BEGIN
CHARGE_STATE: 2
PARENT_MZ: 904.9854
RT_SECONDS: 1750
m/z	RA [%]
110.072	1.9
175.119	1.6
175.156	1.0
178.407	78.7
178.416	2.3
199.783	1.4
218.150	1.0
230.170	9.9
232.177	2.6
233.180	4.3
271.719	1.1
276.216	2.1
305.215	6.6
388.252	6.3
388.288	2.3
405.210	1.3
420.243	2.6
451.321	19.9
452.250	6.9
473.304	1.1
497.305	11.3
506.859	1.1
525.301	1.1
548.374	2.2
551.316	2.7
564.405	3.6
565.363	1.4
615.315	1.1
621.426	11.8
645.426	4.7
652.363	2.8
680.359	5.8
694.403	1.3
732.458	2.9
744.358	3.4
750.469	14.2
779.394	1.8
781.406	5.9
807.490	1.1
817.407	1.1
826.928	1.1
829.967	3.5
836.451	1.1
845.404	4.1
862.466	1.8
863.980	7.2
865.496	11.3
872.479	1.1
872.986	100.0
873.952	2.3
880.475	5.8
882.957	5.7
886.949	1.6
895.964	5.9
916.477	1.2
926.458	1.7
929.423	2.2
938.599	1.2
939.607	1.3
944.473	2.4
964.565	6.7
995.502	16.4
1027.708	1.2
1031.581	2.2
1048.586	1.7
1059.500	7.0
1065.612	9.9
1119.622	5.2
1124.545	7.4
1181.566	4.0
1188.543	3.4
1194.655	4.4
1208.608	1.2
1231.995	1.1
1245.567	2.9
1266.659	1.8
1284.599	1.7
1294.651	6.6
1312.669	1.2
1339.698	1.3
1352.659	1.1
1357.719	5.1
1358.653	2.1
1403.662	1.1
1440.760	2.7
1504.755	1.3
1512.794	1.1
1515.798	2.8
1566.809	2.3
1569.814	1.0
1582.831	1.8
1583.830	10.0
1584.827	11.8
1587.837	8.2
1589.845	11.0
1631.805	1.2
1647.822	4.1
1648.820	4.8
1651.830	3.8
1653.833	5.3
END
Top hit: (tmtpro)-M(ox)YETVDEGLK(tmtpro)
Chance of being right: 99%
Theoretical neutral mass: 1807.9523 Da; Precursor error: +2.2 ppm; Share of listed intensity explained: 51%; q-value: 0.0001; Protein: Protein O-glucosyltransferase 3 (POGLUT3, Q7Z4H8); Species: Homo sapiens
Ion assignments:
parent-64^2+ 872.986
y1 451.321
b6-64 995.502
y4 750.469
y3 621.426
y5 865.496
y7 1065.612
b7-64 1124.545
b6 1059.500
b1 452.250
y6 964.565
whole tag 305.215
b9-64 1294.651
b4-64 781.406
b5-64 880.475
b3-64 680.359
y9 1357.719
y8 1194.655
b4 845.404
b8-64 1181.566
y2 564.405
b3 744.358
b7 1188.543
y4-18 732.458
b8 1245.567
b2-64 551.316
b5 944.473
b9 1358.653
y7-17 1048.586
b5-18 926.458
y9-18 1339.698
a5 916.477
b2 615.315
a4 817.407

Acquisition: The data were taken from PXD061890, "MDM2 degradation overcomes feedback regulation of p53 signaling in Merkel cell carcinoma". The sample was obtained from Homo sapiens. The protein sample was treated with trypsin for digestion. Setup: Orbitrap Fusion Lumos, HCD.